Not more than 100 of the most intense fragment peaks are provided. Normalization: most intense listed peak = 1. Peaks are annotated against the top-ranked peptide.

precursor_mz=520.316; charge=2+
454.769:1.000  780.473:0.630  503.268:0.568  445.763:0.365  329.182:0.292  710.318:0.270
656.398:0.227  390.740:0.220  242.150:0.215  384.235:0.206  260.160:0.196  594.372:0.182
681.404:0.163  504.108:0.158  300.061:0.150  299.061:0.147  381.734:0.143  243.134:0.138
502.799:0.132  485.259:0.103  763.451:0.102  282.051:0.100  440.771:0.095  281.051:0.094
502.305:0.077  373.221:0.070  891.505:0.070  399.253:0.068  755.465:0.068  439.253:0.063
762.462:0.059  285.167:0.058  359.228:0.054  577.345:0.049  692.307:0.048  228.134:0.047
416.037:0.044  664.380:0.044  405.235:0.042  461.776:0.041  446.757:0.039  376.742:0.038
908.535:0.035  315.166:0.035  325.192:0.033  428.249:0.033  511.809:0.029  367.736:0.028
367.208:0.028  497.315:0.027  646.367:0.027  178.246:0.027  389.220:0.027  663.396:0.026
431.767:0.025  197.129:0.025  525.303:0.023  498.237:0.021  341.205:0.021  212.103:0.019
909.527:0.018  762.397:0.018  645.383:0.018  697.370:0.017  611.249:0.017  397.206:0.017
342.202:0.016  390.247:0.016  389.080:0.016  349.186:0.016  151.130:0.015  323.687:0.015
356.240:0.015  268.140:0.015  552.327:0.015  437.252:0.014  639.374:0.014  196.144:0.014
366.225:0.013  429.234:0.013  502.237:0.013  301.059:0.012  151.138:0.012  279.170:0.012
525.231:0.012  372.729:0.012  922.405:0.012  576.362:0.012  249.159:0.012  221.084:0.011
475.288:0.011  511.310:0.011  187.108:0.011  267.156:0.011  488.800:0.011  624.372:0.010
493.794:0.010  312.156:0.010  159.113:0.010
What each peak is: 260.160: y2, 359.228: y3, 656.398: y6, 755.465: y7, 285.167: b2, 384.235: b3, 594.372: b5, 681.404: b6, 341.205: b6(2+), 780.473: b7, 390.740: b7(2+), 908.535: b8, 454.769: b8(2+), 242.150: y2-18, 243.134: y2-17, 342.202: y3-17, 428.249: y4-18, 429.234: y4-17, 639.374: y6-17, 267.156: b2-18, 268.140: b2-17, 366.225: b3-18, 367.208: b3-17, 576.362: b5-18, 577.345: b5-17, 663.396: b6-18, 664.380: b6-17, 762.462: b7-18, 763.451: b7-17, 381.734: b7-18(2+), 891.505: b8-17, 445.763: b8-18(2+), 356.240: a3, 511.310: precursor-18(2+), 159.113: SV-28 internal, 187.108: SV internal, 197.129: VP internal, 228.134: VQ internal, 315.166: SVQ internal, 525.303: PLSVQ internal
Putative peptide: QRVPLSVQL, 0.99
Chemical formula: C46H82N14O13; Calculated monoisotopic mass: 1038.6186 Da; Bonds covered: 6 of 8; Protein match: RanBP-type and C3HC4-type zinc finger-containing protein 1 (RBCK1, Q9BYM8); Protein positions: 37-45; Taxon: Homo sapiens; Precursor neutral mass: 1038.617 Da

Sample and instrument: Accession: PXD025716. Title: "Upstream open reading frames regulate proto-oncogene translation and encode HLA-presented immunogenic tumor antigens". This sample is of Homo sapiens origin. Sample details: material: CD34-enriched hematopoietic progenitor cells from mobilized blood; clinical group: benign (no hematological malignancy); extract: HLA class I peptides (W6/32 immunoaffinity); method: nano-LC-MS/MS, Orbitrap Fusion Lumos, CID, positive. These are peptides measured without any protease digest. The fragments were produced by CID.